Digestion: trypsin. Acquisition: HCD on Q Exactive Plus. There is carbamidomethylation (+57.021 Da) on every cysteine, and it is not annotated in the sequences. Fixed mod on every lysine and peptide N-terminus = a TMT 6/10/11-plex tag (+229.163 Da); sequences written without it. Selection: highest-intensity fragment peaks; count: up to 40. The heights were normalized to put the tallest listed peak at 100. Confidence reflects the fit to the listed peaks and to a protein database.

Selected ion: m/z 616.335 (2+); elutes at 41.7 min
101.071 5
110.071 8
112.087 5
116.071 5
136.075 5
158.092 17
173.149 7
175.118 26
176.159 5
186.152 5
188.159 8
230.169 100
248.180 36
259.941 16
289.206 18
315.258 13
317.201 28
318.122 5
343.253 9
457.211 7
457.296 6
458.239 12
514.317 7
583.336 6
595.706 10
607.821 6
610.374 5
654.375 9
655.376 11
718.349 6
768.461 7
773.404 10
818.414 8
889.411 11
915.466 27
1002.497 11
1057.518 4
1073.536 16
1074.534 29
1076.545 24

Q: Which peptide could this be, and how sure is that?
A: SPPVM(+31.99)VAGGR
Certainty: 90%

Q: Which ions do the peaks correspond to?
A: 112.087 imm R-NH3 | 158.092 y(1)-NH3 | 175.118 y(1) | 230.169 whole tag | 289.206 a(1) | 317.201 b(1) | 457.211 internal PPVM(+31.99) | 458.239 y(9)^2 | 607.821 p-NH3^2 | 610.374 b(4) | 773.404 b(5) | 818.414 y(8) | 915.466 y(9)

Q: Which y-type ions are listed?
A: y1, y8 and y9.

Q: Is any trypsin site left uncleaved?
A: The peptide contains none.

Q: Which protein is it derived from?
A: Flotillin-1 (Flot1, O08917), residues 19 to 28; the same sequence is also encoded elsewhere (other genes: 1).

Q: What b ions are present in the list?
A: b1, b4 and b5.